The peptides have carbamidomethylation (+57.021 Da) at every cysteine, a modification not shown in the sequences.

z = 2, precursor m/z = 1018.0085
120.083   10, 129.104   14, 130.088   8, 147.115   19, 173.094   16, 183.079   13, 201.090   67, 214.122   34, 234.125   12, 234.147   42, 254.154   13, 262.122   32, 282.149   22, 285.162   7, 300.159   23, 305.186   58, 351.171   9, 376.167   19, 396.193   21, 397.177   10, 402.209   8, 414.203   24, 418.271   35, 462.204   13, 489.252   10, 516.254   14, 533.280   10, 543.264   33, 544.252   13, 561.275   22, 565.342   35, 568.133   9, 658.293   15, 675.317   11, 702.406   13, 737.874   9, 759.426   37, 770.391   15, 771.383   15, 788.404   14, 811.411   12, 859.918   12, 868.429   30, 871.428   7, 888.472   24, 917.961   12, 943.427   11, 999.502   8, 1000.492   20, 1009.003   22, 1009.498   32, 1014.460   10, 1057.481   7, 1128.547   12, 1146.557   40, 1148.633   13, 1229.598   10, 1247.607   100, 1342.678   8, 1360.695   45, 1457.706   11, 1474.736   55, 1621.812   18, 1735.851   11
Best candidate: EAVNFNLTEEEGHFLASK, 99%
Mods: none | Elemental formula: C90H135N23O31 | Precursor error: +16.2 ppm | Backbone bonds with an ion: 15 of 17 | Measured neutral mass: 2034.002 Da | Stretches of unproven order: E1-A2
Annotation: 120.083 -> immonium F, 129.104 -> y1-H2O, 130.088 -> y1-NH3, 147.115 -> y1, 173.094 -> a2, 183.079 -> b2-H2O, 201.090 -> b2, 214.122 -> int. VN, 234.125 -> int. NF-CO, 234.147 -> y2, 262.122 -> int. NF, 282.149 -> b3-H2O, 285.162 -> int. AVN, 300.159 -> b3, 305.186 -> y3, 376.167 -> int. NFN, 396.193 -> b4-H2O, 397.177 -> b4-NH3, 414.203 -> b4, 418.271 -> y4, 489.252 -> int. NFNL, 533.280 -> a5, 543.264 -> b5-H2O, 544.252 -> b5-NH3, 561.275 -> b5, 565.342 -> y5, 658.293 -> b6-NH3, 675.317 -> b6, 702.406 -> y6, 737.874 -> y13²⁺, 759.426 -> y7, 770.391 -> b7-H2O, 771.383 -> b7-NH3, 788.404 -> b7, 811.411 -> y14²⁺, 859.918 -> y15-NH3²⁺, 868.429 -> y15²⁺, 888.472 -> y8, 917.961 -> y16²⁺, 999.502 -> y9-H2O, 1000.492 -> b9-H2O, 1009.003 -> precursor-H2O²⁺, 1009.498 -> precursor-NH3²⁺, 1128.547 -> y10-H2O, 1146.557 -> y10, 1229.598 -> y11-H2O, 1247.607 -> y11, 1342.678 -> y12-H2O, 1360.695 -> y12, 1457.706 -> y13-NH3, 1474.736 -> y13, 1621.812 -> y14, 1735.851 -> y15

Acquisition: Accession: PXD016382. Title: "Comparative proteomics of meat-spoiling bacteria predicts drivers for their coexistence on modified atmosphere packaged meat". The sample: material: bacterial cells; medium: meat simulation medium; time: exponential growth phase. Cleavage enzyme: trypsin. Fragmentation: HCD; instrument: Q Exactive HF-X.